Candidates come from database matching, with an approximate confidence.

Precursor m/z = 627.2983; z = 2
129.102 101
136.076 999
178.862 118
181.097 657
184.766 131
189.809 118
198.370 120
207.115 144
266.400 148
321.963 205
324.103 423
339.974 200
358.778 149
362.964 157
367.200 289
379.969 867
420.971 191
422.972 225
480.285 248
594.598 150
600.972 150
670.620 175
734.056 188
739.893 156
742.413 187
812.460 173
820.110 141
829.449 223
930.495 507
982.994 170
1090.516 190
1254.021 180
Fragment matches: 367.200 -> y3, 480.285 -> y4, 742.413 -> y6, 829.449 -> y7, 930.495 -> y8, 1090.516 -> y9, 324.103 -> b2, 129.102 -> y1-H2O, 136.076 -> immonium Y
Top hit: YC[Carbamidomethyl]TSYVLYGK
Reliability: 0.99
Alternatives: n/a
Modifications: carbamidomethylation on C2 | Monoisotopic mass: 1252.5798 Da | Error: +1.8 ppm | Matched intensity: 39% | Bonds covered: 6 of 9 | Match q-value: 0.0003 | Protein: Protein SOC2 (PBANKA_1442200, A0A509ASE5) | Measured neutral mass: 1252.582 Da | Residues the ladder does not order: Y5-V6, Y8-K10

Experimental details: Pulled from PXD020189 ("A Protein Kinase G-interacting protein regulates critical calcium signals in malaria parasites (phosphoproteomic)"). Sample organism: Plasmodium berghei ANKA. Sample details: strain: ANKA. Digestion of the proteins employed trypsin. MS instrument: Orbitrap Fusion Lumos.